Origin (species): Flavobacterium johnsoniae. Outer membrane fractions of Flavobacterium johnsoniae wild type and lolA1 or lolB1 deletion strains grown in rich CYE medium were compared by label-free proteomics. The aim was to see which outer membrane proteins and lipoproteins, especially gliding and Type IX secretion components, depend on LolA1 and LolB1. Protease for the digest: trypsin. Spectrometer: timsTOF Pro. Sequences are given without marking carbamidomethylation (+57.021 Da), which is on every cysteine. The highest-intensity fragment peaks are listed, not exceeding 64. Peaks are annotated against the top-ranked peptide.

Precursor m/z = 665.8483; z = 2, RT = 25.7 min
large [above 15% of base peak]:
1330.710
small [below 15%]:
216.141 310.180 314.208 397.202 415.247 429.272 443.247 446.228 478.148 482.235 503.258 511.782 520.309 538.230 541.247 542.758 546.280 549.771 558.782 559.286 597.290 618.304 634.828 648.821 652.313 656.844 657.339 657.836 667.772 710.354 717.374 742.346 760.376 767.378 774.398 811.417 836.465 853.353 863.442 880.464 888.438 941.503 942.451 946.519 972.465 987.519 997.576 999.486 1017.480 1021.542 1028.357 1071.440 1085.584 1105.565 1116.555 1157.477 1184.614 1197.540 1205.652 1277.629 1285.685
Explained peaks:
| m/z | ion |
|---|---|
| 1017.480 | y9 |
| 1116.555 | y10 |
| 774.398 | y7 |
| 888.438 | y8 |
| 618.304 | y5 |
| 443.247 | b4 |
| 999.486 | y9-H2O |
| 657.339 | precursor-NH3++ |
| 314.208 | b3 |
| 656.844 | precursor-H2O++ |
| 549.771 | y10-H2O++ |
| 597.290 | b6-NH3 |
| 717.374 | y6 |
| 941.503 | b9 |
| 558.782 | y10++ |
Peptide call: TLVENGVDINEK
Estimated probability: 0.99
Molecular formula: C56H95N15O22 | Precursor mass error: +3.3 ppm | Intensity explained: 24% | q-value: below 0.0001 | Source protein: Ankyrin (Fjoh_0897, A5FLI9) | Species: Flavobacterium johnsoniae | Observed mass: 1329.682 Da